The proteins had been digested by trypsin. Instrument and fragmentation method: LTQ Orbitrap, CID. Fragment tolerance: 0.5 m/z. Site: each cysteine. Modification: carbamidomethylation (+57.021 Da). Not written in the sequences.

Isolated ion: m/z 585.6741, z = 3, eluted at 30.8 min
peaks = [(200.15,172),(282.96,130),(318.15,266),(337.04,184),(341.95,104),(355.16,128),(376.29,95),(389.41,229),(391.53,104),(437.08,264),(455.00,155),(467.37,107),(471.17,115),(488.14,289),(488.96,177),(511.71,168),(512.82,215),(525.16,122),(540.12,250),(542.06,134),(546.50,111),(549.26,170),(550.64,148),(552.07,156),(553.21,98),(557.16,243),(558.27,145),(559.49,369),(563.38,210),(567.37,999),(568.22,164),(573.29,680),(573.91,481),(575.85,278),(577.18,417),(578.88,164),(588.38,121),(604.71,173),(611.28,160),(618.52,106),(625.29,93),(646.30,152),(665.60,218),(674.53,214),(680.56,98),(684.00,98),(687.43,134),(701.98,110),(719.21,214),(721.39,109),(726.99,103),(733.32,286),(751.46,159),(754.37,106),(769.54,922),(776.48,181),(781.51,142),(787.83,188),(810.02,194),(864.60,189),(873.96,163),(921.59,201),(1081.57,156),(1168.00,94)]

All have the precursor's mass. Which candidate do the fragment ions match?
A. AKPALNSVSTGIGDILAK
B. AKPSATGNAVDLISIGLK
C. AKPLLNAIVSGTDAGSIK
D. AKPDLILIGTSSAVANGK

D; AKPDLILIGTSSAVANGK.

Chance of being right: 99%
Peak labels: b2 = 200.15 | y3 = 318.15 | b7 2+ = 376.29 | y4 = 389.41 | y5 = 488.14 | b10 2+ = 511.71 | b5 = 525.16 | b11-H2O 2+ = 546.50 | y12 2+ or y6 = 559.49 | y7 = 646.30 | b14 2+ = 684.00 | y8 = 733.32 | b7 = 751.46 | y16-H2O 2+ = 769.54 | b16 2+ = 776.48 | b8 = 864.60 | b9 = 921.59